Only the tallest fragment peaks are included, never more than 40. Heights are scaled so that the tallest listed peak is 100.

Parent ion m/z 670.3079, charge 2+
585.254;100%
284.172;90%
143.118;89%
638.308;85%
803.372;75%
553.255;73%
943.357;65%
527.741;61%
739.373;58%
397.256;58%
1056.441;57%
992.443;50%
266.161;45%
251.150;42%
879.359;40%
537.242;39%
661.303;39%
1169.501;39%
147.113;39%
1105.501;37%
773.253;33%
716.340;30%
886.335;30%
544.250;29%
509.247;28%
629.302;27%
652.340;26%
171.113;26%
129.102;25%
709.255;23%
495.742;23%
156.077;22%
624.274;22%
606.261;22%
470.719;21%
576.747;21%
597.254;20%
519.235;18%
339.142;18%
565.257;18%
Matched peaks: 147.113 y1 +K; 284.172 y2 +H; 397.256 y3 +I; 716.340 y6 +GM(+15.99)D; 803.372 y7 +S; 470.719 y8²⁺ +H; 527.741 y10²⁺ +GG; 1169.501 y11 +N(+0.98); 585.254 y11²⁺; 171.113 b2 +GL; 537.242 b6; 624.274 b7 +S; 943.357 b10 +GM(+15.99)D; 1056.441 b11 +I; 597.254 b12²⁺ +H; 129.102 y1-H2O; 266.161 y2-H2O; 652.340 y6-CH4SO; 739.373 y7-CH4SO; 495.742 y10-CH4SO²⁺; 1105.501 y11-CH4SO; 553.255 y11-CH4SO²⁺; 519.235 b6-H2O; 606.261 b7-H2O; 879.359 b10-CH4SO; 992.443 b11-CH4SO; 143.118 a2; 509.247 a6; 638.308 precursor-CH4SO²⁺; 661.303 precursor-H2O²⁺; 251.150 internal IH; 339.142 internal GGHS
Leading candidate: GLN(+0.98)GGHSGM(+15.99)DIHK
Confidence in the match: confident
Theoretical neutral mass: 1338.5986 Da
Explained intensity: 88%
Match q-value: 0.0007
Protein: Cytosol non-specific dipeptidase (Fjoh_2400, A5FH86)
Location: 211-223
Species: Flavobacterium johnsoniae
Residues whose order the peaks leave open: G1-L2, G8-D10

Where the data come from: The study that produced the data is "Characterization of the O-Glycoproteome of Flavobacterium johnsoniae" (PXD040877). Species: Flavobacterium johnsoniae UW101. The study characterises the O-glycoproteome of the gliding Bacteroidota bacterium Flavobacterium johnsoniae, identifying glycosylation sites and the major glycan structure. Cells were fractionated into membrane (cell envelope), soluble and culture fluid fractions. Each fraction was separated by SDS-PAGE into 12 bands and analysed. Sample details: strain: UW101; extract: SDS-PAGE gel bands, trypsin digest. The proteins had been digested by trypsin. MS used: Orbitrap Fusion Lumos.